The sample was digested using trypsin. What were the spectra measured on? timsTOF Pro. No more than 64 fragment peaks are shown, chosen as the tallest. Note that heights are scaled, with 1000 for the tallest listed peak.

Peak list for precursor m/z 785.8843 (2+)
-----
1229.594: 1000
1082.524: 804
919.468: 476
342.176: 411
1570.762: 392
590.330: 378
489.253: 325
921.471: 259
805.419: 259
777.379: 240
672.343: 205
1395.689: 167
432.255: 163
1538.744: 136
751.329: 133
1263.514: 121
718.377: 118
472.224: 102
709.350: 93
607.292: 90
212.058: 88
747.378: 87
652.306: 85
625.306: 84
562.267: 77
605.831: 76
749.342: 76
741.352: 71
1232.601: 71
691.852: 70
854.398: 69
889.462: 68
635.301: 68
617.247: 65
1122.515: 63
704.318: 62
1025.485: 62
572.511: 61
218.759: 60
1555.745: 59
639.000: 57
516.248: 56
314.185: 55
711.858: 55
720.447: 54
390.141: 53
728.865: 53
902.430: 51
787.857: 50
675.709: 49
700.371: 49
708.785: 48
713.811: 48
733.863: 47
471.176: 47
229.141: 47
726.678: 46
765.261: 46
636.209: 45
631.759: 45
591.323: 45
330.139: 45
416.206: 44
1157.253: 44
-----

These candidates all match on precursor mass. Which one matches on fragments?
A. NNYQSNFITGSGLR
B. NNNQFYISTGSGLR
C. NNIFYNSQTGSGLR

C, i.e. NNIFYNSQTGSGLR. Number of matched b and y ions: 3 for A, 3 for B and 11 for C.

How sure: 99%
Annotated peaks: y4 at 432.255; y6 at 590.330; y7 at 718.377; y8 at 805.419; y9 at 919.468; y10 at 1082.524; y11 at 1229.594; y13 2+ at 728.865; b3 at 342.176; b4 at 489.253; b5 at 652.306; y7-H2O at 700.371; y9-NH3 at 902.430; b4-NH3 at 472.224; a3 at 314.185; p-NH3 2+ at 777.379; p at 1570.762; NSQ internal at 330.139